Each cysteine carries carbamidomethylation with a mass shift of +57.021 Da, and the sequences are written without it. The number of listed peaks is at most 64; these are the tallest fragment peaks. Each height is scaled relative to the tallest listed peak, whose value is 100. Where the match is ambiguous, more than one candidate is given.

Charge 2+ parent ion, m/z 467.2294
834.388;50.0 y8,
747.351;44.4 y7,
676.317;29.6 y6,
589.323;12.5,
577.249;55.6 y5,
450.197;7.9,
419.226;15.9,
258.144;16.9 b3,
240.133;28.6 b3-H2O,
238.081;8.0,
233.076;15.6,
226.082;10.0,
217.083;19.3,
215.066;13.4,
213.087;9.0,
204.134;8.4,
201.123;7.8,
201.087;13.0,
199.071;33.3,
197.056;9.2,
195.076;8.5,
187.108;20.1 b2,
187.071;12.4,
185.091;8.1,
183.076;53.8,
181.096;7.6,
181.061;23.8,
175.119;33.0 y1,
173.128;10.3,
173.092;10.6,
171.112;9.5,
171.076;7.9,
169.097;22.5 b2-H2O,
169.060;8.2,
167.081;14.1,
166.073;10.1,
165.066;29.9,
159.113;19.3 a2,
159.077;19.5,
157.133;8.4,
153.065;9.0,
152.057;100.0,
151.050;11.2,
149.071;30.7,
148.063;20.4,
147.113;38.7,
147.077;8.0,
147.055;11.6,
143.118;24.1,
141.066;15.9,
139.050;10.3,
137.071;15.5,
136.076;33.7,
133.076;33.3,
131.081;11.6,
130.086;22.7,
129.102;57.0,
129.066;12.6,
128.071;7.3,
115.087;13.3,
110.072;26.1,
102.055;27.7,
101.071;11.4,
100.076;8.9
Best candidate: VSAVNCAGR
Conf.: probable, 90%
Modified residues: only the fixed ones
Theoretical neutral mass: 932.4498 Da
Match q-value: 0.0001
Protein match: Titin isoform X1 (ttn.1, A0AC58GHJ4)
Position in protein: 21585-21593
Species: Danio rerio
Precursor neutral mass: 932.444 Da
Order not shown by the fragments: N5-G8

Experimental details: Taxonomy: Danio rerio. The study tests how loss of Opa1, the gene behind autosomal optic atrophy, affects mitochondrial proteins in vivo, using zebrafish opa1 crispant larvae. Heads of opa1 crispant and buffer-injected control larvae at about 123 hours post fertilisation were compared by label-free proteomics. Sample details: material: larval heads. The peptides result from digestion with trypsin. The experiment used Q Exactive as its mass spectrometer. Processing: isotope clusters collapsed and converted to charge 1; other peaks left as measured.